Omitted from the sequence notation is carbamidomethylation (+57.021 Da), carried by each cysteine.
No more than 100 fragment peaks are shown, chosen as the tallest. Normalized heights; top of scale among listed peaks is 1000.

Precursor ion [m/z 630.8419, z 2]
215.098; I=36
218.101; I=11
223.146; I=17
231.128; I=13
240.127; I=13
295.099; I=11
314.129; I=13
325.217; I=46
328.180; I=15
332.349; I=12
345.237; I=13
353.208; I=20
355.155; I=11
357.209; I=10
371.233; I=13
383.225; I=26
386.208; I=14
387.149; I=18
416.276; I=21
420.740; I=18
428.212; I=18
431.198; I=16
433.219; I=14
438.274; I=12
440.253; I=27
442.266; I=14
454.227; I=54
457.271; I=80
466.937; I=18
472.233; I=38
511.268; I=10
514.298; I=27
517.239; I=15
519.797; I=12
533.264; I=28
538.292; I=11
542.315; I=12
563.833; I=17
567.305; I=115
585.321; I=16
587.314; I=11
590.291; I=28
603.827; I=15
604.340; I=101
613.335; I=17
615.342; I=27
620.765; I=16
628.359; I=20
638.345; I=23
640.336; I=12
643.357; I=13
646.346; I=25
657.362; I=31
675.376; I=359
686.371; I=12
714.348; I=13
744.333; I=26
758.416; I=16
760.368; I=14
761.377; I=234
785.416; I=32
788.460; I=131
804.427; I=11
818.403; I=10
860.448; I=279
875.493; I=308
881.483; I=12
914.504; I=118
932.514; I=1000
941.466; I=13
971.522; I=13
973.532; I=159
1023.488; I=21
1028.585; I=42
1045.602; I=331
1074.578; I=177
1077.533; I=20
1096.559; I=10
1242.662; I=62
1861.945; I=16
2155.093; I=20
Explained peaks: b4-18 at 383.225 | y4 at 533.264 | b6 at 615.342 | y5 at 646.346 | y6 at 761.377 | y7 at 860.448 | y8 at 973.532 | y9 at 1074.578 | b10-18 at 1096.559
Peptide: SVTLVDLEWAK (confident)
PTMs: none
Chemical formula: C58H93N13O18
Precursor mass error: -5.5 ppm
Share of listed intensity explained: 21%
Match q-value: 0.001
Protein: AAA+ ATPase domain-containing protein (PDIGIT_LOCUS3555, A0A9W4XG69)
Protein positions: 493-503
Taxon: Periconia digitata

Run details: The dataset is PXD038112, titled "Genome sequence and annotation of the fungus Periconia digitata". Sample source (organism): Periconia digitata. Sample conditions: strain: Y3 (CNCM I-4278); material: mycelium. enzyme=trypsin. Instrument used: timsTOF Pro.